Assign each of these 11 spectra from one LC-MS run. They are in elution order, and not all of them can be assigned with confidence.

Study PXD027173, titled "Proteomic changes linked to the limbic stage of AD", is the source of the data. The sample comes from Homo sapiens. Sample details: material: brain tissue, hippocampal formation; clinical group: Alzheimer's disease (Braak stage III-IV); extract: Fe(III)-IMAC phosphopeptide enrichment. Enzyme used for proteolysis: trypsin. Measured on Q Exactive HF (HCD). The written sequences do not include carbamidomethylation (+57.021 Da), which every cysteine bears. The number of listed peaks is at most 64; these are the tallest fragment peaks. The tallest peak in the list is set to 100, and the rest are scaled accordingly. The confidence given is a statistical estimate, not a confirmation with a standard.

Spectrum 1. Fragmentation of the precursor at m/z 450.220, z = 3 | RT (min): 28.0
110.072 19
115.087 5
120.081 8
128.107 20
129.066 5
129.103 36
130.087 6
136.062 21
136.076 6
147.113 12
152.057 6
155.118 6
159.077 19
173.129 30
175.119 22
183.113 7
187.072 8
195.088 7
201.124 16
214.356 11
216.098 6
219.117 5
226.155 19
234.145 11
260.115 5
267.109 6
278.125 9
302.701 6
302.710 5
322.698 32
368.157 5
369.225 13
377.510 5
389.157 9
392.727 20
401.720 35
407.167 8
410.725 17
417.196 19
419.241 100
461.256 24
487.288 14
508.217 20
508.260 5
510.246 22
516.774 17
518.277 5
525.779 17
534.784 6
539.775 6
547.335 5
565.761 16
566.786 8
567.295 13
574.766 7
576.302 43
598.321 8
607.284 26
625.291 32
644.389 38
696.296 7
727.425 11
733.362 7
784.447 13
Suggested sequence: VTEHGT[Phospho]PKPFR
Confidence: almost certain, 99%
Source protein: Rho guanine nucleotide exchange factor 12 (ARHGEF12, Q9NZN5); Location: 731-741; Stretches of unproven order: H4-T6, P9-F10
Ions assigned:
110.072 immonium H
120.081 immonium F
173.129 a2
175.119 y1
183.113 b2-H2O
195.088 int(HG)
201.124 b2
226.155 int(PK)
267.109 int(EH)
322.698 y5^2+
368.157 int(TEH)
389.157 int(T[Phospho]PK-H2O)
392.727 y7-H3PO4^2+
407.167 int(T[Phospho]PK)
417.196 y10^3+
419.241 y3
461.256 y8-H3PO4^2+
510.246 y8^2+
525.779 y9-H3PO4^2+
547.335 y4
565.761 y9-H2O^2+
574.766 y9^2+
576.302 y10-H3PO4^2+
607.284 b6-H3PO4
625.291 y10^2+
644.389 y5
727.425 y6-H3PO4
784.447 y7-H3PO4

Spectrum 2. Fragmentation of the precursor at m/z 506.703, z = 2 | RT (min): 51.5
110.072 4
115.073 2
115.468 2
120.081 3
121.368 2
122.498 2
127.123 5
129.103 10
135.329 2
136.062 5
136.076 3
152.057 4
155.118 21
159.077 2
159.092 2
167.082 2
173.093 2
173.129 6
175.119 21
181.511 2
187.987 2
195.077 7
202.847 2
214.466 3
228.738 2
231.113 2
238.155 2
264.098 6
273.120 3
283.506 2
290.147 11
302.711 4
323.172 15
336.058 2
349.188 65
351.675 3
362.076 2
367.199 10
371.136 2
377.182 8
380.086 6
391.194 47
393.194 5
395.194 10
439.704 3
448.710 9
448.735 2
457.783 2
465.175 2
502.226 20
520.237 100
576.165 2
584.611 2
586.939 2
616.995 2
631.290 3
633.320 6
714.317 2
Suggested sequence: [Gln->pyro-Glu]-QTS[Phospho]IETDR
Confidence: about even, 55%
Other possibilities: [Gln->pyro-Glu]-QT[Phospho]SIETDR - about even, 45%
Positional isomers that this scan does not fully resolve.
Source protein: Rab5 GDP/GTP exchange factor (RABGEF1, Q9UJ41); Location: 130-137
Ions assigned under the best match:
175.119 y1
195.077 b2-H2O
273.120 y2-NH3
290.147 y2
351.675 y6-H3PO4^2+
362.076 b3-H2O
380.086 b3
391.194 y3
395.194 b4-H3PO4
502.226 y4-H2O
520.237 y4
633.320 y5

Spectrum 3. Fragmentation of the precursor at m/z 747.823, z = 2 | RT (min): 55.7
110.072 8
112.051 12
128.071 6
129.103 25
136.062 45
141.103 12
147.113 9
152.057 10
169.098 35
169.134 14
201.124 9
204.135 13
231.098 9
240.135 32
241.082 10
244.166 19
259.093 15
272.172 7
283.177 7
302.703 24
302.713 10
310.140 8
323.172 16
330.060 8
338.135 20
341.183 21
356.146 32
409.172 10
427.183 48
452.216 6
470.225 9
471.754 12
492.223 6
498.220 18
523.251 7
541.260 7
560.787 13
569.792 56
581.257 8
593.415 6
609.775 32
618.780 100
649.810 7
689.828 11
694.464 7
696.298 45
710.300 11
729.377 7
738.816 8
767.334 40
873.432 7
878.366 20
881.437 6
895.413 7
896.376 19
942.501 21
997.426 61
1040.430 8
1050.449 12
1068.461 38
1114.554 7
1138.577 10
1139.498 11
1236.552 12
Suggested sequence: EEPVS[Phospho]SGPEEAVGK
Confidence: highly likely, 95%
Other possibilities: EEPVSS[Phospho]GPEEAVGK - less likely, 5%
Positional isomers that this scan does not fully resolve.
Source protein: Nucleolar protein 56 (NOP56, O00567); Location: 565-578; Stretches of unproven order: S6-G7, P8-V12
Ions assigned under the best match:
129.103 y1-H2O
147.113 y1
204.135 y2
231.098 a2
241.082 b2-H2O
259.093 b2
338.135 b3-H2O
356.146 b3
427.183 int(PEEA)
569.792 y12-H3PO4^2+
609.775 y12-H2O^2+
618.780 y12^2+
729.377 y7
738.816 precursor-H2O^2+
873.432 y9
1040.430 y10
1138.577 y12-H3PO4
1139.498 y11
1236.552 y12

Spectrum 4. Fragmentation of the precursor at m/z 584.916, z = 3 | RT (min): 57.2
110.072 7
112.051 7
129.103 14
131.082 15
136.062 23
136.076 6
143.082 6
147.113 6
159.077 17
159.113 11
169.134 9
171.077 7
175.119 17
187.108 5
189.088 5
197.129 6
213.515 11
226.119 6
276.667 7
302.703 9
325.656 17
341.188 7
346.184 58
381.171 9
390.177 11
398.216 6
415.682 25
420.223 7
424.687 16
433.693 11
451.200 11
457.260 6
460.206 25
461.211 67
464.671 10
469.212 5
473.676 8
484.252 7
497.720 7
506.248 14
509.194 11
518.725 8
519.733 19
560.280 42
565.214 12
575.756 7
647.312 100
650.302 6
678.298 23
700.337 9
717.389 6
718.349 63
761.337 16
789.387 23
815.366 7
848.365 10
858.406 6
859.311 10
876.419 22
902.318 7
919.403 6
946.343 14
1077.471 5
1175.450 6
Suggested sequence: S[Phospho]RTAS[Phospho]LTSAASVDGNR
Confidence: about even, 60%
Other possibilities: SRT[Phospho]AS[Phospho]LTSAASVDGNR - less likely, 35%
Positional isomers that this scan does not fully resolve.
Source protein: Protein NDRG2 (NDRG2, Q9UN36); Location: 328-343
Ions assigned under the best match:
131.082 int(SA-CO)
143.082 int(AA)
159.077 int(SA)
159.113 int(SV-CO)
171.077 int(TS-H2O)
175.119 y1
187.108 int(SV)
189.088 int(TS)
346.184 y3
390.177 b7-H3PO4^2+
398.216 b4-H3PO4
433.693 b8-H3PO4^2+
461.211 y4
469.212 b9-H3PO4^2+
473.676 b8-H2O^2+
509.194 b9-H2O^2+
560.280 y5
565.214 b5-H3PO4
647.312 y6
678.298 b6-H3PO4
700.337 y7-H2O
718.349 y7
789.387 y8
858.406 y9-H2O
859.311 b7-H2O
876.419 y9
946.343 b8-H2O
1175.450 b11-H2O

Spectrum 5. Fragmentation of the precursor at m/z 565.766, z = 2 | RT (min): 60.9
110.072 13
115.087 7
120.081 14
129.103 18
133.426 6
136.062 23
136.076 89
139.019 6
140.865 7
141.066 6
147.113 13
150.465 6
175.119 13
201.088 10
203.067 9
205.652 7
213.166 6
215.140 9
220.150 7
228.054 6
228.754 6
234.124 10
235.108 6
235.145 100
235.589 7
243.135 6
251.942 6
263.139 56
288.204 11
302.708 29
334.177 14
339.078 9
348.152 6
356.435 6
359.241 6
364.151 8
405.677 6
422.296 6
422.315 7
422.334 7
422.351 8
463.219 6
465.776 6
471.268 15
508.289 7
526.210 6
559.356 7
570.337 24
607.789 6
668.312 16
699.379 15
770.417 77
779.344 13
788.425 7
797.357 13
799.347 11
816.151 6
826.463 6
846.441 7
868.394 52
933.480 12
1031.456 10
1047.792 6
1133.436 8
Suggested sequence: VYAEVNS[Phospho]LR
Confidence: almost certain, 99%
Source protein: Casein kinase II subunit alpha' (CSNK2A2, P19784); Location: 12-20; Stretches of unproven order: V5-S7
Ions assigned:
136.076 immonium Y
175.119 y1
201.088 int(AE)
235.108 int(YA)
235.145 a2
263.139 b2
288.204 y2
334.177 b3
364.151 int(YAE)
463.219 b4
471.268 y4-H3PO4
570.337 y5-H3PO4
668.312 y5
699.379 y6-H3PO4
770.417 y7-H3PO4
779.344 y6-H2O
797.357 y6
868.394 y7
933.480 y8-H3PO4
1031.456 y8

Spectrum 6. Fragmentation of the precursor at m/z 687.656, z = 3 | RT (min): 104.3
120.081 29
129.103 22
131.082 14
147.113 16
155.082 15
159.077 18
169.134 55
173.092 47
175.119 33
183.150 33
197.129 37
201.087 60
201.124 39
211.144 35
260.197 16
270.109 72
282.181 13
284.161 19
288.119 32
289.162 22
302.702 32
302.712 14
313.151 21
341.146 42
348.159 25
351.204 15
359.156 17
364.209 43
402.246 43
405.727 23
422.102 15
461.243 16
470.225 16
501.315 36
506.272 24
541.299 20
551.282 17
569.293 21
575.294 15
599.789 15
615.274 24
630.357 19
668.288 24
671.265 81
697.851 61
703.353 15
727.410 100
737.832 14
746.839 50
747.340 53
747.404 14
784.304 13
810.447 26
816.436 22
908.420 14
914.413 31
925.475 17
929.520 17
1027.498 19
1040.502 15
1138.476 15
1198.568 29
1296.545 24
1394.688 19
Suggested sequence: AESAPLPVSADDT[Phospho]PEVLNR
Confidence: almost certain, 99%
Source protein: Phosphatidate cytidylyltransferase 2 (CDS2, O95674); Location: 39-57; Stretches of unproven order: A1-E2, P5-L6, P7-V8, S9-A10
Ions assigned:
131.082 int(SA-CO)
159.077 int(SA)
169.134 int(PV-CO)
173.092 a2
175.119 y1
183.150 int(PL-CO)
197.129 int(PV)
201.087 b2
211.144 int(PL)
270.109 b3-H2O
282.181 int(APL)
284.161 int(PVS)
288.119 b3
289.162 y2
341.146 b4-H2O
359.156 b4
364.209 y6^2+
402.246 y3
405.727 y7-H3PO4^2+
470.225 int(PVSAD)
501.315 y4
541.299 a6
551.282 b6-H2O
569.293 b6
599.789 y11-H3PO4^2+
630.357 y5
697.851 y13-H3PO4^2+
727.410 y6
737.832 y13-H2O^2+
746.839 y13^2+
747.340 y13^2+ iso1
747.404 b8-H2O
810.447 y7-H3PO4
908.420 y7
925.475 y8-H3PO4
1040.502 y9-H3PO4
1138.476 y9
1198.568 y11-H3PO4
1296.545 y11
1394.688 y13-H3PO4

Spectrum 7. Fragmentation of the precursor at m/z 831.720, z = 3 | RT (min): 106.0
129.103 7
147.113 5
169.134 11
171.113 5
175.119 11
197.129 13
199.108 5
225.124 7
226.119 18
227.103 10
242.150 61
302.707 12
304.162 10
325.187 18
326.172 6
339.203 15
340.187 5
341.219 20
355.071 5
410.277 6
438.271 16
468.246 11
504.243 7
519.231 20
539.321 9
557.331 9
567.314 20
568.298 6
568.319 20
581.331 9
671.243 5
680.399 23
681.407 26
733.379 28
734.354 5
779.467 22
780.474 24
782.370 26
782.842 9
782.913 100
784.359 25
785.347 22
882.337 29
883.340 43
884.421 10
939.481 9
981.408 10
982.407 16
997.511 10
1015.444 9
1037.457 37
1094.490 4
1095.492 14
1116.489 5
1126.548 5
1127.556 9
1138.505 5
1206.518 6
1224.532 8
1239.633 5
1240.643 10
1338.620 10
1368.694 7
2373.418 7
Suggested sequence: LQVPTPEEM[Oxidation]SNLTPESS[Phospho]PELAK
Confidence: more likely than not, 65%
Other possibilities: LQVPTPEEM[Oxidation]SNLTPES[Phospho]SPELAK - less likely, 25%
Positional isomers that this scan does not fully resolve.
Source protein: Serine/threonine-protein kinase BRSK2 (BRSK2, Q8IWQ3); Location: 497-518
Ions assigned under the best match:
129.103 y1-H2O
147.113 y1
225.124 b2-NH3
242.150 b2
325.187 int(QVP)
340.187 int(PEL)
341.219 b3
410.277 a4
438.271 b4
519.231 y9^2+
539.321 b5
557.331 y5
939.481 y9-H3PO4
1037.457 y9
1138.505 y10
1338.620 b12-NH3

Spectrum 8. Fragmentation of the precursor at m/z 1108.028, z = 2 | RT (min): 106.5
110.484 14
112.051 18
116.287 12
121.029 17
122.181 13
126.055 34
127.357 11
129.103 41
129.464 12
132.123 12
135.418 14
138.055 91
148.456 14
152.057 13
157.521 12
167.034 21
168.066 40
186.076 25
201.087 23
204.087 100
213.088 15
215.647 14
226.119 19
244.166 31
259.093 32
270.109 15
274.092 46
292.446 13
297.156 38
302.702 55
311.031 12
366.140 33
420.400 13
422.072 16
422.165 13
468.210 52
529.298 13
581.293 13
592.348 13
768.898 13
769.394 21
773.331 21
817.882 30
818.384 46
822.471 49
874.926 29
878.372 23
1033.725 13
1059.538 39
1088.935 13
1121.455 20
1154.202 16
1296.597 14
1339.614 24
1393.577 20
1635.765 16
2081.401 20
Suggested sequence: [Gln->pyro-Glu]-QALGDIPQAPHDS[Phospho]PPVSPTPK
Confidence: highly likely, 90%
Source protein: Rho guanine nucleotide exchange factor 25 (ARHGEF25, Q86VW2); Location: 544-564; Stretches of unproven order: Q1-D5, P7-S13, P14-V16, S17-T19, P20-K21
Ions assigned:
129.103 y1-H2O
244.166 y2
468.210 b5
529.298 y5
581.293 b6
768.898 y15-H3PO4^2+
769.394 y15-H3PO4^2+ iso1
817.882 y15^2+
818.384 y15^2+ iso1
822.471 y8
1393.577 b13

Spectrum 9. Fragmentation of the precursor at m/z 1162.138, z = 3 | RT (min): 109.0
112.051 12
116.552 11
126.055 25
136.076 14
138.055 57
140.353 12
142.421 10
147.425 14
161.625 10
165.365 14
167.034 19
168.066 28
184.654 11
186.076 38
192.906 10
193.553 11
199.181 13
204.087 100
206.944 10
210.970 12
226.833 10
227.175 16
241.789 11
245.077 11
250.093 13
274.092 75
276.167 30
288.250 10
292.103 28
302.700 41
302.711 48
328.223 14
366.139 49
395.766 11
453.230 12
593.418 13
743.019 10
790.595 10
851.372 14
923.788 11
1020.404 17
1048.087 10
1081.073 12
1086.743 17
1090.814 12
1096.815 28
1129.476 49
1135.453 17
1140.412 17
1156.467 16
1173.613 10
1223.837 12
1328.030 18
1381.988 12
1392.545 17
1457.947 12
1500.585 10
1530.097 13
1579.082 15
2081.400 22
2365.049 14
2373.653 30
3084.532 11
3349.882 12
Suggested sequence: LLTPDEIKQS[Phospho]PDEFCHS[Phospho]DFEDASQGSDTR
Confidence: about even, 40%
Other possibilities: LLTPDEIKQS[Phospho]PDEFCHSDFEDAS[Phospho]QGSDTR - less likely, 10%
Positional isomers that this scan does not fully resolve.
Ions assigned under the best match:
199.181 a2
227.175 b2
276.167 y2
328.223 b3
1086.743 y27^3+
1129.476 precursor-H3PO4^3+
1140.412 y19^2+
1156.467 precursor-NH3^3+
1530.097 y26-H3PO4^2+
1579.082 y26^2+

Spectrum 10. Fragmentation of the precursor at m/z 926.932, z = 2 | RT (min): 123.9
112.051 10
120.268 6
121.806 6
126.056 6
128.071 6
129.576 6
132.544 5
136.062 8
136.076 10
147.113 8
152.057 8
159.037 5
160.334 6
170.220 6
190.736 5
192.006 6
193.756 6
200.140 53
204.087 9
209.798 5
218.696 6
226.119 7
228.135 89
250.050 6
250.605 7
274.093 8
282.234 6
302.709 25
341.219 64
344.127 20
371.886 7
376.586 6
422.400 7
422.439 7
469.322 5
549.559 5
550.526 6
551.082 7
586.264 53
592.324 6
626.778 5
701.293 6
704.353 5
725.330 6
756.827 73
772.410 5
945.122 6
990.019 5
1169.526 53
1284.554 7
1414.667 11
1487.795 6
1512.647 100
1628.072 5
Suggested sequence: NLIPMDPNGLSDPY[Phospho]VK
Confidence: highly likely, 90%
Stretches of unproven order: N1-L2, P4-M5, P7-S11, P13-V15
Ions assigned:
136.076 immonium Y
147.113 y1
200.140 a2
228.135 b2
341.219 b3
344.127 int(PMD)
586.264 y4
701.293 y5
756.827 y13^2+
1169.526 y10
1284.554 y11
1512.647 y13

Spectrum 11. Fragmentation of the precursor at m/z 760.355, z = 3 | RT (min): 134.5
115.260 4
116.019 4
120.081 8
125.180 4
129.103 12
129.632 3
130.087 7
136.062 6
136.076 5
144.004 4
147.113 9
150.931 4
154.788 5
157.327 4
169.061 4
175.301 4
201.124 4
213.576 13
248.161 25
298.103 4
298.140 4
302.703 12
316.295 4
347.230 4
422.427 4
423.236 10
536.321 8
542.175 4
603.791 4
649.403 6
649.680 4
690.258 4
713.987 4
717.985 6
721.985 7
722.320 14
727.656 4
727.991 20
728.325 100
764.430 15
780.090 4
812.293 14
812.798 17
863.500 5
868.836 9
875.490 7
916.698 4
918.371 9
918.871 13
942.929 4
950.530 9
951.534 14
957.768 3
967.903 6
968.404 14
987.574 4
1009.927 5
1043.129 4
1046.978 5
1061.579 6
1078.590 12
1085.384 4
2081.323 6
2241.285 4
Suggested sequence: DTSSS[Phospho]PTTGSTVQSVDLIFTR
Confidence: about even, 45%
Other possibilities: DTSS[Phospho]SPTTGSTVQSVDLIFTR - less likely, 10%; DTSSSPTTGS[Phospho]TVQSVDLIFTR - less likely, 10%; DTS[Phospho]SSPTTGSTVQSVDLIFTR - less likely, 5%
Positional isomers that this scan does not fully resolve.
Ions assigned under the best match:
120.081 immonium F
423.236 y3
536.321 y4
649.403 y5
764.430 y6
863.500 y7
950.530 y8
1078.590 y9